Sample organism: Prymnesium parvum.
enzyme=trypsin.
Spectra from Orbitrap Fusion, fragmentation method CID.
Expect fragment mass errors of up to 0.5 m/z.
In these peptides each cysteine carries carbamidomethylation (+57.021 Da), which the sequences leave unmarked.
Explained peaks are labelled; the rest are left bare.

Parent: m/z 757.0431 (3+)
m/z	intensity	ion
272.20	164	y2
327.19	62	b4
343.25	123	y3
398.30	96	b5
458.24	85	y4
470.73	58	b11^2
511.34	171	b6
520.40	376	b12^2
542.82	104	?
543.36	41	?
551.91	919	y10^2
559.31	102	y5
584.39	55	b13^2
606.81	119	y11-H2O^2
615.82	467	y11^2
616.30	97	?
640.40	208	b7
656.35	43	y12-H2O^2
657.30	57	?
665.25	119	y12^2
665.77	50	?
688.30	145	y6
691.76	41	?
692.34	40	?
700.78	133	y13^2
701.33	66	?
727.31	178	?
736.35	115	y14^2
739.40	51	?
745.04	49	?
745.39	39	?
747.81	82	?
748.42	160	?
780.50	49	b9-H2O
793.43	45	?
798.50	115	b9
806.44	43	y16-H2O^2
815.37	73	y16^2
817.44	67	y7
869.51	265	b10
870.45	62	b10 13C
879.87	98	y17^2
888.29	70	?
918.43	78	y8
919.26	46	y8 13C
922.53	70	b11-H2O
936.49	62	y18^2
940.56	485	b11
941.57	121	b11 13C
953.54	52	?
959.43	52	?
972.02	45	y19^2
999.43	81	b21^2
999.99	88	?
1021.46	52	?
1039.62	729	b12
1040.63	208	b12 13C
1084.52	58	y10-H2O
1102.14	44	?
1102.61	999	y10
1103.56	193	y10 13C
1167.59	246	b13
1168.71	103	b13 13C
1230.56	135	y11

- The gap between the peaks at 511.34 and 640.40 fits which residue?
  The spacing comes out at 129.06. That corresponds to glutamate (E), residue mass 129.04.

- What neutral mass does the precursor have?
  Applying (m/z − 1.00728) × 3 yields 2268.107 Da.

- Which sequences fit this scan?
  1. AALAALESAAAVQPSTEETDAPR (confidence 99%)